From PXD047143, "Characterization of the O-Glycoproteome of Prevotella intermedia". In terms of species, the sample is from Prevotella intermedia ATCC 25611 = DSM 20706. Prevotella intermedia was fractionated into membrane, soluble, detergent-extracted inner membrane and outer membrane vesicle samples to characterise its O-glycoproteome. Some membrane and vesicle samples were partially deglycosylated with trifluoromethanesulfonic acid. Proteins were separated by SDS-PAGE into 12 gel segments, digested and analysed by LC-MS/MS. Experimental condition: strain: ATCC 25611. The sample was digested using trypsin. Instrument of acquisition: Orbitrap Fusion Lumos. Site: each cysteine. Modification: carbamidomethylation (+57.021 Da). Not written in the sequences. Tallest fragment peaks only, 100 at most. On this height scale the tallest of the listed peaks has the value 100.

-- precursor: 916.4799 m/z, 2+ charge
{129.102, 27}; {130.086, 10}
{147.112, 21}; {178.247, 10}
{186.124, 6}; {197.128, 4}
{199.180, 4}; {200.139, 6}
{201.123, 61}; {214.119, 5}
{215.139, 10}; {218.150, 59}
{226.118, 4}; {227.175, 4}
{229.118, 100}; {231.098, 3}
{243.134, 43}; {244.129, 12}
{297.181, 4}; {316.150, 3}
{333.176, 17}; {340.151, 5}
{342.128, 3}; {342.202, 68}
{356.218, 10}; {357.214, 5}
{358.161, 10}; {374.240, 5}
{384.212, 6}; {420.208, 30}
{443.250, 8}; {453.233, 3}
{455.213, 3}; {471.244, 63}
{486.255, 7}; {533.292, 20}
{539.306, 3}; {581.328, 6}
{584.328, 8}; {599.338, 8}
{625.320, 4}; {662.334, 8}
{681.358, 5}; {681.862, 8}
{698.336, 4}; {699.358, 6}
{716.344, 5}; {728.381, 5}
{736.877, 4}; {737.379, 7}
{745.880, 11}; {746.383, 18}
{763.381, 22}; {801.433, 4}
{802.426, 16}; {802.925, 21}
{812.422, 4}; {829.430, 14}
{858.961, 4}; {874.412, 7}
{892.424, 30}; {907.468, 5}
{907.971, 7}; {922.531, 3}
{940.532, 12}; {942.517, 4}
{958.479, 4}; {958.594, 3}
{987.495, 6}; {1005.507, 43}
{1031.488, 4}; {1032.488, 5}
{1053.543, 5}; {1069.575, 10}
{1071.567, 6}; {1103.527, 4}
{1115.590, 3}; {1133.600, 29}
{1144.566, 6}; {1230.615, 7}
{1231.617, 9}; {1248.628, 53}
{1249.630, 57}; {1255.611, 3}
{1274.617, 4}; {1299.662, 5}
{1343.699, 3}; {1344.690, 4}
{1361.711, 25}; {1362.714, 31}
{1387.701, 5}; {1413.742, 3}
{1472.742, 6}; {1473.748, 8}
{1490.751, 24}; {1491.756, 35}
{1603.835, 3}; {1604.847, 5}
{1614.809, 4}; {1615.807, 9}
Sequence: DLIEIDKLETELSDAK
Match probability: 0.99
Modifications: none
Chemical formula: C79H134N18O31
Theoretical neutral mass: 1830.9462 Da
Precursor error: -0.5 ppm
Intensity explained: 87%
Observed mass: 1830.945 Da
Identified fragments: y1-H2O (129.102), y1-NH3 (130.086), y1 (147.112), int(LI-CO) (199.180), y2-H2O (200.139), a2 (201.123), int(IE-CO) (215.139), y2 (218.150), int(LI) (227.175), b2 (229.118), int(ET) (231.098), int(IE) (243.134), int(DK) (244.129), y3-NH3 (316.150), y3 (333.176), int(EID-H2O) (340.151), b3 (342.202), int(LIE) (356.218), int(IDK) (357.214), int(EID) (358.161), y4 (420.208), a4 (443.250), b4-H2O (453.233), b4 (471.244), int(EIDK) (486.255), y5 (533.292), b5 (584.328), y6 (662.334), y12 2+ (681.358), y12 2+ 13C (681.862), b6 (699.358), y13-H2O 2+ (736.877), y13-H2O 2+ 13C (737.379), y13 2+ (745.880), y13 2+ 13C (746.383), y7 (763.381), y14 2+ (802.426), y14 2+ 13C (802.925), y15 2+ (858.961), y8-H2O (874.412), y8 (892.424), precursor-H2O 2+ (907.468), precursor-NH3 2+ (907.971), b8 (940.532), y9-H2O (987.495), y9 (1005.507), b9 (1069.575), y10-H2O (1115.590), y10 (1133.600), y11-H2O (1230.615), y11-H2O 13C (1231.617), y11 (1248.628), y11 13C (1249.630), b11 (1299.662), y12-H2O (1343.699), y12-NH3 (1344.690), y12 (1361.711), y12 13C (1362.714), y13-H2O (1472.742), y13-H2O 13C (1473.748), y13 (1490.751), y13 13C (1491.756), y14 (1603.835), y14 13C (1604.847), b14 (1614.809)